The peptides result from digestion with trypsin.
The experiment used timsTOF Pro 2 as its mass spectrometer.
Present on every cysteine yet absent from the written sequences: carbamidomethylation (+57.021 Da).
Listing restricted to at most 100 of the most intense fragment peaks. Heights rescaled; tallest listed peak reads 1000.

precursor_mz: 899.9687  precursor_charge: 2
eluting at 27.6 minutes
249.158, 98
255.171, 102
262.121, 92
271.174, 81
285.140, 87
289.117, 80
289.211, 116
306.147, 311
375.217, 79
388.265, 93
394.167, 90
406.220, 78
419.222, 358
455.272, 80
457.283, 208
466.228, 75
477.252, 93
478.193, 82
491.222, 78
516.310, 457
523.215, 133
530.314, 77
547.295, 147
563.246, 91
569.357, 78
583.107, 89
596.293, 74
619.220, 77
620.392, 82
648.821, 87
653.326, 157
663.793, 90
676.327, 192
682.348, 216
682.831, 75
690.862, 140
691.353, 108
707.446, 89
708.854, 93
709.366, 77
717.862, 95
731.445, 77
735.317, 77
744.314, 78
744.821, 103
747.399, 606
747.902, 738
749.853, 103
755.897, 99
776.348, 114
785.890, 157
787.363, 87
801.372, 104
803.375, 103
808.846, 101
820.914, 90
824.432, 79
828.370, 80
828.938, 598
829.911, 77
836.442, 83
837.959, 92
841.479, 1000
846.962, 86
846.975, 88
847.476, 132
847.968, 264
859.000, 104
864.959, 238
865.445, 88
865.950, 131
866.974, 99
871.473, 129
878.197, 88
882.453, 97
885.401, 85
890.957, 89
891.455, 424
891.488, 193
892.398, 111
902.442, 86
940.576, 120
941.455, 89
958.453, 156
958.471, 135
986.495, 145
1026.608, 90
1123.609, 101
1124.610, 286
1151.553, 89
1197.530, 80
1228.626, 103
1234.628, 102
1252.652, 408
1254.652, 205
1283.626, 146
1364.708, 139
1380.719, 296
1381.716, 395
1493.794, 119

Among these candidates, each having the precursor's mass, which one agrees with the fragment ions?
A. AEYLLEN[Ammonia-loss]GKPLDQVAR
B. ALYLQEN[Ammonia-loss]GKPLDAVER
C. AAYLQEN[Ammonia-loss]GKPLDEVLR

Which one? C, AAYLQEN[Ammonia-loss]GKPLDEVLR. Matched fragment ions of the b and y series: 0 for A, 0 for B and 16 for C.

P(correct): 90%
Matched peaks:
841.48  y7
747.90  y13²⁺ iso1
747.40  y13²⁺
828.94  y14²⁺
516.31  y4
891.46  prec-NH3²⁺
1252.65  y11
1381.72  y12 iso1
419.22  b4
306.15  b3
1380.72  y12
682.35  y12-NH3²⁺
676.33  b6
547.30  b5
1283.63  b12
690.86  y12²⁺
958.47  b9
1493.79  y13
1234.63  y11-H2O
1123.61  y10
1026.61  y9
890.96  prec-H2O²⁺
941.46  b9-NH3
1151.55  b11-NH3
271.17  y2-NH3